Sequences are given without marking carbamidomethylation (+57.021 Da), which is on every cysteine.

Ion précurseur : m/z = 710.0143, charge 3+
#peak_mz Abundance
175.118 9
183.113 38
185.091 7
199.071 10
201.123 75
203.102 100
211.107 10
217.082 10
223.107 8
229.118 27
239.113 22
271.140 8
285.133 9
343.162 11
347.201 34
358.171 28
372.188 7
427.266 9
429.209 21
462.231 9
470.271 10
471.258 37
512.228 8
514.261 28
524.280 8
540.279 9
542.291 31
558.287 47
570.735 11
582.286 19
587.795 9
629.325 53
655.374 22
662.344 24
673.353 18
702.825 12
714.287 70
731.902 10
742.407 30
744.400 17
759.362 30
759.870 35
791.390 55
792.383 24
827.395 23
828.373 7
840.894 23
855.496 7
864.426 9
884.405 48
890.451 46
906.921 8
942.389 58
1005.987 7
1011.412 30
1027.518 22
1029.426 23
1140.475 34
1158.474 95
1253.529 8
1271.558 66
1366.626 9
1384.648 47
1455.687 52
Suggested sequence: HTLCSDLDSELLAK[+114.0429]DISP
Probability correct: 99%
Modified residues: a diglycine remnant of ubiquitin on K14 | Chemical formula: C89H146N24O34S | Calculated mass: 2127.0154 Da | Precursor error: +2.7 ppm | Intensity explained: 61% | Backbone bonds with an ion: 11 of 17 | Measured neutral mass: 2127.021 Da | Order taken from the database: H1-T2, L3-C4, S5-D6, L7-D8, K14-D15, S17-P18
Peak labels: 203.102 = y2, 1158.474 = b10, 201.123 = int. IS, 714.287 = b6, 1271.558 = b11, 942.389 = b8, 1455.687 = b13, 1384.648 = b12, 558.287 = int. K[+114.0429]DIS, 183.113 = int. IS-18, 471.258 = int. K[+114.0429]DI, 1140.475 = b10-18, 542.291 = int. LAK[+114.0429]D, 1011.412 = b9-18, 358.171 = int. K[+114.0429]D, 229.118 = int. DL, 1029.426 = b9, 840.894 = b14-17^2+, 239.113 = b2, 429.209 = int. AK[+114.0429]D, 673.353 = y5, 744.400 = y6, 570.735 = b10-18^2+, 199.071 = int. SE-18, 217.082 = int. SE, 1366.626 = b12-18, 427.266 = int. LAK[+114.0429], 906.921 = b15^2+, 512.228 = b4, 1253.529 = b11-18, 185.091 = y2-18

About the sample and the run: Sample source (organism): Mus musculus. The protease used was trypsin. These are HCD spectra acquired on Q Exactive.